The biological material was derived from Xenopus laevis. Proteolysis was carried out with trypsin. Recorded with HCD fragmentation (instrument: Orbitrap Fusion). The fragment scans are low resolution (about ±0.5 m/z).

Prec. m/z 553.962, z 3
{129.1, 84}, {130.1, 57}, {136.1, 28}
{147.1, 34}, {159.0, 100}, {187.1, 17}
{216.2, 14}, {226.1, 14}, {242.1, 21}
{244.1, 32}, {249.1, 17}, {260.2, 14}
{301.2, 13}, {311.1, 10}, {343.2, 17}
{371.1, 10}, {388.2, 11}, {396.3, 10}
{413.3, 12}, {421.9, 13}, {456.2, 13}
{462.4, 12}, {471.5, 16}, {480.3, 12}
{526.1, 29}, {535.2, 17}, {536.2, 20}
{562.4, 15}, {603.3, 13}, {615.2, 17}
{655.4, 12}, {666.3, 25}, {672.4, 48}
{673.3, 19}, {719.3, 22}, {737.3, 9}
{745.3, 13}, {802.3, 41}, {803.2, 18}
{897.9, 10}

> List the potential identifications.
1) GGTLKDDDWGNLKIK | 0.99

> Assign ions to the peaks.
129.1 [y1-H2O], 147.1 [y1], 159.0 [W immonium], 216.2 [b3], 242.1 [y2-H2O], 260.2 [y2], 311.1 [b4-H2O], 388.2 [y3], 535.2 [y14+++], 615.2 [y5], 655.4 [y6-NH3], 666.3 [y11++], 672.4 [y6], 673.3 [y6 13C], 802.3 [b8 or y14++]

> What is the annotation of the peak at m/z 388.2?
The peak at m/z 388.2 comes from y3, that is, the last 3 residues (KIK), charge 1+.

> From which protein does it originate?
Ubiquitin carboxyl-terminal hydrolase (XELAEV_18031896mg, A0A974CQ80), residues 50 to 64; it is shared, with other genes numbering 1.

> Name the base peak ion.
mz=159.0; ion=W immonium; description=the immonium ion of tryptophan

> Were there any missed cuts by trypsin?
The missed-cleavage count is 2, with no cut after K5 and K13.